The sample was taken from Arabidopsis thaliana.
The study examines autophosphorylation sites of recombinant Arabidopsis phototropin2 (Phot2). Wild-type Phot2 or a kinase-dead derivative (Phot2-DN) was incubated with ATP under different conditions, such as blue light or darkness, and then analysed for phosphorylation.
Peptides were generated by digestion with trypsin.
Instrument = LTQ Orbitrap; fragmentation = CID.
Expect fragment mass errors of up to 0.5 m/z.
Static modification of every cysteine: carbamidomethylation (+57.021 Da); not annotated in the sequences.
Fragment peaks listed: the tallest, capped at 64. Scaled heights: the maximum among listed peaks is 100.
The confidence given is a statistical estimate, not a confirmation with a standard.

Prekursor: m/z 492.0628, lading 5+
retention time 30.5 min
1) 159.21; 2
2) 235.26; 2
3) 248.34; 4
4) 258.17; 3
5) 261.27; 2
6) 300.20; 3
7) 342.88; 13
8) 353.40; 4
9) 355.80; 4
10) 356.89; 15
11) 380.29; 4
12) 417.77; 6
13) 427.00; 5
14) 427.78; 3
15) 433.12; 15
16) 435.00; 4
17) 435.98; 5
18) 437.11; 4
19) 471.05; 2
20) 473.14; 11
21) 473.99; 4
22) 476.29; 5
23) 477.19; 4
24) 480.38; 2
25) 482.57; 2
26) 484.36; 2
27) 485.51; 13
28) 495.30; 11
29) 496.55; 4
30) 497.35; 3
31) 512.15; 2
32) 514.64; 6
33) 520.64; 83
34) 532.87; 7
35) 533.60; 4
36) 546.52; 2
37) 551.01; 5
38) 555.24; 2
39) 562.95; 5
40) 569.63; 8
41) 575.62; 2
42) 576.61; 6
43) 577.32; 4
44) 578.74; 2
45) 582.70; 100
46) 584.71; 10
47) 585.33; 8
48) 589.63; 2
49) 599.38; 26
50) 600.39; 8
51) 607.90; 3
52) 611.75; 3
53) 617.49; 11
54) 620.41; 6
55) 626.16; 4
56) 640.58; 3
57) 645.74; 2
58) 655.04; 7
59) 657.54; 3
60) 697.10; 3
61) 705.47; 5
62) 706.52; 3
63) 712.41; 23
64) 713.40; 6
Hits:
- TRPEDLWAAHSKPVYPLPHNK (secure)
Intensity explained: 60%
Cleavages seen: 8 of 20
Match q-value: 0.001
Neutral mass: 2455.278 Da
Termini: one end was not made by the enzyme
Peak labels:
y15^3: 582.70
y14^3 or b9^2: 520.64
b5: 599.38
b6: 712.41
b6^2: 356.89
b8^2: 485.51
y12^3: 473.14
y4: 495.30
b15^3: 584.71
b5 M+1: 600.39
b6 M+1: 713.40
y6: 705.47
b2: 258.17
y6 M+1: 706.52
W immonium: 159.21
y2: 261.27